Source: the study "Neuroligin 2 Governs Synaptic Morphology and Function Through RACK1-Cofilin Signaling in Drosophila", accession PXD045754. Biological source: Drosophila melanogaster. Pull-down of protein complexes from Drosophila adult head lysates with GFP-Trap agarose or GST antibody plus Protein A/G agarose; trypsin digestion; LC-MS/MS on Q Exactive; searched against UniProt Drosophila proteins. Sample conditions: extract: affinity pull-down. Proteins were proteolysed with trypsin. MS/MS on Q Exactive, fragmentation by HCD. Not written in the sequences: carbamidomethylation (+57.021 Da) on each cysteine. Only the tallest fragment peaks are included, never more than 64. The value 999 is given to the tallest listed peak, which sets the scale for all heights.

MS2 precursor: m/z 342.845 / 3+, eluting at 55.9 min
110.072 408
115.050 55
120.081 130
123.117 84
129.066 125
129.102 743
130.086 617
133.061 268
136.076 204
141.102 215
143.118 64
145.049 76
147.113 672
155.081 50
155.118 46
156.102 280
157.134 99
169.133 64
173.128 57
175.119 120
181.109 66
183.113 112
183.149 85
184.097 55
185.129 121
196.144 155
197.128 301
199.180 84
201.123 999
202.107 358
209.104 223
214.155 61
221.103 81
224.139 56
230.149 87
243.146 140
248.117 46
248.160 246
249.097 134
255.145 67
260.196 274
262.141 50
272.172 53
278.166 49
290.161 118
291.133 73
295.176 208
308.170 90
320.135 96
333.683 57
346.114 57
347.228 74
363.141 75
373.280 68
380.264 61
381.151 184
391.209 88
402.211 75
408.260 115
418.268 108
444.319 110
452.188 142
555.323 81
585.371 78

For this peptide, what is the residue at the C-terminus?
It is lysine (K).

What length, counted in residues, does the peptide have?
Peptide length = 9 residues.

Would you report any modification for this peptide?
No reportable modification.

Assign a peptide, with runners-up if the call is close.
DIDQHAVTK [almost certain]

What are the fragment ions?
| m/z | ion |
|---|---|
| 201.123 | a2 |
| 129.102 | y1-H2O |
| 147.113 | y1 |
| 130.086 | y1-NH3 |
| 110.072 | Imm-H |
| 248.160 | y2 |
| 381.151 | int. DQH |
| 452.188 | int. DQHA |
| 418.268 | y4 |
| 308.170 | int. HAV |
| 230.149 | y2-H2O |
| 555.323 | y5 |
| 347.228 | y3 |
| 333.683 | y6-NH3++ |
| 278.166 | y5++ |

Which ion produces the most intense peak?
What appears at m/z 201.123 is a2, namely the first 2 residues (DI), charge 1+, minus CO.